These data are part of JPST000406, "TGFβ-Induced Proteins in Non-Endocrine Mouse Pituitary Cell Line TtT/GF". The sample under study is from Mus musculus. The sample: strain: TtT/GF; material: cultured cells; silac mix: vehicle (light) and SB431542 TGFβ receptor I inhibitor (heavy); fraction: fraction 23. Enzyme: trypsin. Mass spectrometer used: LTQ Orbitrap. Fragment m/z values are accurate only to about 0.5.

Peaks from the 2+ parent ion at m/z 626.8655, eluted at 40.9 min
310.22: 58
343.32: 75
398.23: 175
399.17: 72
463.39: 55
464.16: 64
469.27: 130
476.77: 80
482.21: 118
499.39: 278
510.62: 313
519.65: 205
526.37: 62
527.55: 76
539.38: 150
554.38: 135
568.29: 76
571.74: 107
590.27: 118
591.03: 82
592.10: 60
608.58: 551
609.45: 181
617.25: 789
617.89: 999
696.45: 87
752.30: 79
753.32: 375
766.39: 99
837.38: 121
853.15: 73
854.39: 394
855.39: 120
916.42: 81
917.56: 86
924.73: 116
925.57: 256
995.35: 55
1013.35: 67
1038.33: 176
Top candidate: ITIATGQVAGTSK(+6)
Certainty: 99%
Chemical formula: C47[13C]6H95N15O19; Precursor error: +2.8 ppm; Bond coverage: 9 of 12; Order taken from the database: I1-T2, G10-T11, S12-K13
Fragment assignments:
398.23: y4
469.27: y5
568.29: y6
696.45: y7
753.32: y8
854.39: y9
925.57: y10
463.39: y10^2+
1038.33: y11
519.65: y11^2+
1013.35: b11
310.22: b3-H2O
482.21: b5-H2O
539.38: b6-H2O
766.39: b8-H2O
995.35: b11-H2O
837.38: b9-H2O or y9-NH3
617.89: prec-H2O^2+